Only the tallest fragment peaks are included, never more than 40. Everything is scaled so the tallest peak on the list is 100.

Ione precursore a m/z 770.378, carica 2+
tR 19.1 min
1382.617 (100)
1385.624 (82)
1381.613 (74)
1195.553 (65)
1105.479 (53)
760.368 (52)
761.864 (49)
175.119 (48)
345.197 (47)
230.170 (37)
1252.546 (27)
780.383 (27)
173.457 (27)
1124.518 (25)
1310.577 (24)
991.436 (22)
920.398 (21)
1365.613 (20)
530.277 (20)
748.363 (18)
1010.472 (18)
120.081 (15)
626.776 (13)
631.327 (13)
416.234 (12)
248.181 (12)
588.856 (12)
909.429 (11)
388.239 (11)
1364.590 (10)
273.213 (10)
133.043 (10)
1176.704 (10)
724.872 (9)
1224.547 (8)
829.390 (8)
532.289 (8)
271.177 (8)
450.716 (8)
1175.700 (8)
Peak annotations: y1 +R = 175.119 | y6 = 780.383 | y7 +E = 909.429 | y8 +T = 1010.472 | y9 +N = 1124.518 | y10 +A = 1195.553 | b1 +[TMT6plex]-D = 345.197 | b2 +A = 416.234 | b3 +N = 530.277 | b4 +T = 631.327 | b5 +E = 760.368 | b6 +C[Carbamidomethyl] = 920.398 | b7 +A = 991.436 | b8 +N = 1105.479 | b9 +F = 1252.546 | y2-NH3 = 271.177 | y4-NH3 = 532.289 | a2 = 388.239 | a9 = 1224.547 | parent-NH3++ = 761.864 | imm(F) = 120.081 | imm(C(cam)) = 133.043 | whole tag = 230.170
Possible identities:
- [TMT6plex]-DANTEC[Carbamidomethyl]ANFIR (99%)
Mods: a TMT 6/10/11-plex tag on the N-terminus and carbamidomethylation on C6; Chemical formula: C61[13C]4H103N18[15N]O22S; Share of listed intensity explained: 58%; Backbone bonds with an ion: 10 of 10; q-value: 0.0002; From protein: Semaphorin-3D (SEMA3D, O95025); Position in protein: 123-133; Taxon: Homo sapiens; Neutral mass: 1538.741 Da; Order not shown by the fragments: none

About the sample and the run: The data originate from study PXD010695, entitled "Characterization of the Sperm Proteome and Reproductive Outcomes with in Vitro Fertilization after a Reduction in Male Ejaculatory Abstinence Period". The sample derives from Homo sapiens. Recorded for this sample: material: sperm from semen; clinical group: normal. Digestion of the proteins employed trypsin. Mass spectrometer Orbitrap Fusion, fragmentation HCD.